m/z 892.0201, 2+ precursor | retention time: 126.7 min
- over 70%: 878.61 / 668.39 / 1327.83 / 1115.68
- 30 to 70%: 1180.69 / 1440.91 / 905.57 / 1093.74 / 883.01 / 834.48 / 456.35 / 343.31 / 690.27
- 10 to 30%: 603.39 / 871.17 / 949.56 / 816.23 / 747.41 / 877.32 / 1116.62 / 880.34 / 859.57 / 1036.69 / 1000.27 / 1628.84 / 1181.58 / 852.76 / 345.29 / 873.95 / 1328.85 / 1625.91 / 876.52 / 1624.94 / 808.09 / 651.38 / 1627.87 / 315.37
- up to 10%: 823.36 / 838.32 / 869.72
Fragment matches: 315.37 a1 | 343.31 b1 | 345.29 y3 | 456.35 b2 | 603.39 b3 | 651.38 y6-NH3 | 668.39 y6 | 747.41 b5 | 834.48 b6 | 878.61 y8 | 883.01 p-H2O 2+ | 905.57 b7 | 949.56 y9 | 1036.69 y10 | 1093.74 y11 | 1115.68 b9 | 1116.62 b9 isotope | 1180.69 y12 | 1181.58 y12 isotope | 1327.83 y13 | 1328.85 y13 isotope | 1440.91 y14
Match: [TMT6plex]-LIFSGSAPLPPEVAR, 99%
Modified residues: a TMT 6/10/11-plex tag on the N-terminus
Formula: C80[13C]4H136N19[15N]O22
Error: +0.8 ppm
Bonds covered: 9 of 14
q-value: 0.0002
Protein's organism: Paratrimastix pyriformis
Observed mass: 1782.026 Da
Residues whose order the peaks leave open: P8-L9, P10-E12, V13-R15

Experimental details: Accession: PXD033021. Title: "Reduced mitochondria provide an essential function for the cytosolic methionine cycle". Organism(s): Paratrimastix pyriformis. Sample conditions: material: cells; tmt channels: differential centrifugation subcellular fractions (LOPIT). Digestion: trypsin. Instrument: Orbitrap Fusion (fragmentation by CID). Fragment tolerance: 0.5 m/z.